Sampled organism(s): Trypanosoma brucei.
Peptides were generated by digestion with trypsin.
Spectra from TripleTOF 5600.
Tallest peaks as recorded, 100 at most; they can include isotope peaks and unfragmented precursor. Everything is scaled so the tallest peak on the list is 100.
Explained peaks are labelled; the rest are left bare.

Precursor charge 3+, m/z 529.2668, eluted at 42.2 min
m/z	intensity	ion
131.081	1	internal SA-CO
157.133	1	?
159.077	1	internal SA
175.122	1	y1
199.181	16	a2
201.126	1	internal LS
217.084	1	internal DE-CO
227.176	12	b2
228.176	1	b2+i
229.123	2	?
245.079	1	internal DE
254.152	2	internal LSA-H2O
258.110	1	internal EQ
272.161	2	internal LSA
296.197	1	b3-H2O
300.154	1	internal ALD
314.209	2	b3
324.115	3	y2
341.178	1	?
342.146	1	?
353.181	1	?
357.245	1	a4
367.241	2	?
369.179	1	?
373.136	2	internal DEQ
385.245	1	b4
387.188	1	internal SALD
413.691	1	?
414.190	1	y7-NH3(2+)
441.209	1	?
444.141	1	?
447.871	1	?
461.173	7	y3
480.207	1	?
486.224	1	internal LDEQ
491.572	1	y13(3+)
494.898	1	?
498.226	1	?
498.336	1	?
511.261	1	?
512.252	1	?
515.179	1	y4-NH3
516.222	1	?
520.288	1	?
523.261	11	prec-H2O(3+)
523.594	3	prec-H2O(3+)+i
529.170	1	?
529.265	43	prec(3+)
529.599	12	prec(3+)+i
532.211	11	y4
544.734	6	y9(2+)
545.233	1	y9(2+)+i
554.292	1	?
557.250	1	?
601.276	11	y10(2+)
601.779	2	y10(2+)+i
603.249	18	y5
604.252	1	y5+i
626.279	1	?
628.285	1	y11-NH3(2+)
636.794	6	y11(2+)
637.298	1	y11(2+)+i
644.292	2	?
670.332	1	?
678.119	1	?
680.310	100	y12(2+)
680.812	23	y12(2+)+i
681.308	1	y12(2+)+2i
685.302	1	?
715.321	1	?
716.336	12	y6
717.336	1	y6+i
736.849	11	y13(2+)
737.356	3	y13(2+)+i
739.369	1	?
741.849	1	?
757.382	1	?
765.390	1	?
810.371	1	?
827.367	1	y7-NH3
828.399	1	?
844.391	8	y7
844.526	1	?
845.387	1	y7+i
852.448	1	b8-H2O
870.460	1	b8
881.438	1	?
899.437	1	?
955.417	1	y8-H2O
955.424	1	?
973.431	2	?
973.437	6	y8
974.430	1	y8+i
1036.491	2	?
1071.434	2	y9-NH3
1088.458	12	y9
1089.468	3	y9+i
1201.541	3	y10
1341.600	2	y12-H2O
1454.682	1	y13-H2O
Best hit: LLSALDEQLAAHC[Methylthio]R
ID confidence: firm, 99%
Modifications: methylthio (MMTS) blocking on C13; Theoretical neutral mass: 1584.7752 Da; Mass error: +2.1 ppm; Bond coverage: 13 of 13; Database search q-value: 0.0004; Protein match: Uncharacterized protein (Tb05.28F8.630, Q57W27); Organism: Trypanosoma brucei; Measured neutral mass: 1584.779 Da; Residues whose order the peaks leave open: none